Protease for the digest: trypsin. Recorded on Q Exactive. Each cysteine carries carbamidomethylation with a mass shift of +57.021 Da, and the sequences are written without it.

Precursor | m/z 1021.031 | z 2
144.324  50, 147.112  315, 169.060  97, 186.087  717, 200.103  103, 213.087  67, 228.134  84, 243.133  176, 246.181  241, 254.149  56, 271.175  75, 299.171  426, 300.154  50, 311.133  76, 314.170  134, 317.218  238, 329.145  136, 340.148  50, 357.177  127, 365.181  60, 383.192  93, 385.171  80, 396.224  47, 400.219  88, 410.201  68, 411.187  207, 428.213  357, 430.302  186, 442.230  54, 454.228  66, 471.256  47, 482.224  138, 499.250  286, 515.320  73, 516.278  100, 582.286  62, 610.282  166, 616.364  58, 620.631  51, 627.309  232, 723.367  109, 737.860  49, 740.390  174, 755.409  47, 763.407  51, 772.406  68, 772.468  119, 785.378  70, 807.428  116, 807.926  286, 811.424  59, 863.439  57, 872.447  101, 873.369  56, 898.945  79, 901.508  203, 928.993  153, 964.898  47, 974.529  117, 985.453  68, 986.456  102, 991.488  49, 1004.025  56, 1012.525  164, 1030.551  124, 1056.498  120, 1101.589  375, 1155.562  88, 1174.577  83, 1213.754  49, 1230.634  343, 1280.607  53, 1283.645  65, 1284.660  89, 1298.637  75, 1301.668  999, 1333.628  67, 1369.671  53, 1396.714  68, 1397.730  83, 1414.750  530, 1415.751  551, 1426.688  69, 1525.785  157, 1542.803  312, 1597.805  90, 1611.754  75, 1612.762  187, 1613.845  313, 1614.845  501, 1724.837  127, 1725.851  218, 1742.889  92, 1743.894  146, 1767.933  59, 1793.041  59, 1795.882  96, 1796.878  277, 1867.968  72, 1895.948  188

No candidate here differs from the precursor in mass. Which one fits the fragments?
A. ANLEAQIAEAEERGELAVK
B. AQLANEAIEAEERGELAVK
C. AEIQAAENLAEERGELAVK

A (ANLEAQIAEAEERGELAVK). How many b and y ions match? 26 for A, 18 for B and 14 for C.

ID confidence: very high
Assignments:
- y1, 147.11
- b2-NH3, 169.06
- b2, 186.09
- int. AQ, 200.10
- int. NL, 228.13
- int. LE, 243.13
- y2, 246.18
- a3, 271.18
- b3, 299.17
- int. GEL, 300.15
- int. EAQ-H2O, 311.13
- int. LEA, 314.17
- y3, 317.22
- int. EAQ, 329.15
- int. NLE, 357.18
- a4, 400.22
- b4-H2O, 410.20
- b4-NH3, 411.19
- b4, 428.21
- y4, 430.30
- int. LEAQ, 442.23
- a5, 471.26
- b5-NH3, 482.22
- b5, 499.25
- b6-NH3, 610.28
- y6, 616.36
- b6, 627.31
- b7-NH3, 723.37
- b7, 740.39
- y7, 772.47
- y15^2+, 807.43
- b8, 811.42
- y16-NH3^2+, 863.44
- y8, 901.51
- precursor-NH3^2+, 1012.53
- y9, 1030.55
- y10, 1101.59
- y11, 1230.63
- y12-H2O, 1283.65
- y12, 1301.67
- y13-NH3, 1397.73
- y13, 1414.75
- y13 isotope, 1415.75
- y14-NH3, 1525.79
- y14, 1542.80
- b15, 1611.75
- y15, 1613.85
- y15 isotope, 1614.85
- b16, 1724.84
- y16-NH3, 1725.85
- y16, 1742.89
- y16 isotope, 1743.89
- b17, 1795.88